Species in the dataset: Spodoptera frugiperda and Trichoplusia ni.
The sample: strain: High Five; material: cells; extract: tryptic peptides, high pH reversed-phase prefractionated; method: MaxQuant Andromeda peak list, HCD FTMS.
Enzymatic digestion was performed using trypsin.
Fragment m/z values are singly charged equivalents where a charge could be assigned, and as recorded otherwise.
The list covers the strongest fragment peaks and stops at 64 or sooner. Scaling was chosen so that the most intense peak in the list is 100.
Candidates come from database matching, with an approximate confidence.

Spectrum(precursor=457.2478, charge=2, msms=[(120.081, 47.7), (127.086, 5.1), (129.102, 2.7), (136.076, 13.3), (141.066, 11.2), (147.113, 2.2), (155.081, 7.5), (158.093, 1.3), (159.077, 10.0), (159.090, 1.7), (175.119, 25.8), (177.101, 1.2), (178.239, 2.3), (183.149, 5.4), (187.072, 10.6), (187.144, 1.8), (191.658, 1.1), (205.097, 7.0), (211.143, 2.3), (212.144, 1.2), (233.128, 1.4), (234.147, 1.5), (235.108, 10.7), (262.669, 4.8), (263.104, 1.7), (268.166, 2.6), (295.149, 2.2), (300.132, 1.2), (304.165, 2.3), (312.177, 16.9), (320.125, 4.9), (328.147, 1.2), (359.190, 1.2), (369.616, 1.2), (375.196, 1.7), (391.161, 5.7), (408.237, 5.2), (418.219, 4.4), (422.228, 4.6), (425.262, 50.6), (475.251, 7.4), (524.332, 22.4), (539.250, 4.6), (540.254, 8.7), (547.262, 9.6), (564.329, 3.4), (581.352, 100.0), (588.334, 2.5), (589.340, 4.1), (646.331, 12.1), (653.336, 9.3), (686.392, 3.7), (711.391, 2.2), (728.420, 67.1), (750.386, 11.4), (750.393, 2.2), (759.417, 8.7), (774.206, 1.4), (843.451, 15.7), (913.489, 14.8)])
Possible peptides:
  GPLVEGWR	highly likely
Chemical formula: C42H64N12O11
Precursor mass error: -0.8 ppm
Share of listed intensity explained: 16%
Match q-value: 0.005
Peak identities: a2 = 127.086, b2 = 155.081, y1-NH3 = 158.093, W immonium = 159.090, y1 = 175.119, b3 = 268.166, y3 = 418.219, y4 = 547.262, y5 = 646.331, y6 = 759.417, prec = 913.489